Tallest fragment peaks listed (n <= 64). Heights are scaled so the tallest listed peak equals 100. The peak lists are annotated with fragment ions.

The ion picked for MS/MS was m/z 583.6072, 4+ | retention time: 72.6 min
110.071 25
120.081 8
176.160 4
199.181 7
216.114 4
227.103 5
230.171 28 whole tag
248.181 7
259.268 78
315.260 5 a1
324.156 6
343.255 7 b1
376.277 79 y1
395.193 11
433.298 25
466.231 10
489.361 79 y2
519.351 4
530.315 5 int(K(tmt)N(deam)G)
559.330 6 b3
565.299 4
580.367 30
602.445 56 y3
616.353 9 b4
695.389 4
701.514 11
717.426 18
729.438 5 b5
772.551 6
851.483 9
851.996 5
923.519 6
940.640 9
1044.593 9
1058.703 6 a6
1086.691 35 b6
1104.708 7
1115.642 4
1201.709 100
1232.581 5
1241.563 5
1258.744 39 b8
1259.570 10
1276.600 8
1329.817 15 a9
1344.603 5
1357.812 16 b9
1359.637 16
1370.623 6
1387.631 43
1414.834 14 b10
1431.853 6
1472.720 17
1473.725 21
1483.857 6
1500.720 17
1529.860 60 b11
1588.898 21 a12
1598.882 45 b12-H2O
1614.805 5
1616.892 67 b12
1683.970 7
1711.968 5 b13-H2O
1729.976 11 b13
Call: (tmt)-LSEGIK(tmt)N(deam)GVGN(deam)SILIK(tmt)
Chance of being right: 95%
Alternatives: none found
Chemical formula: C96[13C]12H186N21[15N]3O31
Mass error: -1.4 ppm
Explained intensity: 51%
Protein: Enolase (eno, P37869)
Protein's organism: Bacillus subtilis
Measured neutral mass: 2330.400 Da
Order not fixed by the main ion series: S2-E3, N7-G8

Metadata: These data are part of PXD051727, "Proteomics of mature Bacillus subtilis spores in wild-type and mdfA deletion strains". Sample origin: Bacillus subtilis PY79. Protein digestion was performed with trypsin. Measured on Orbitrap Fusion.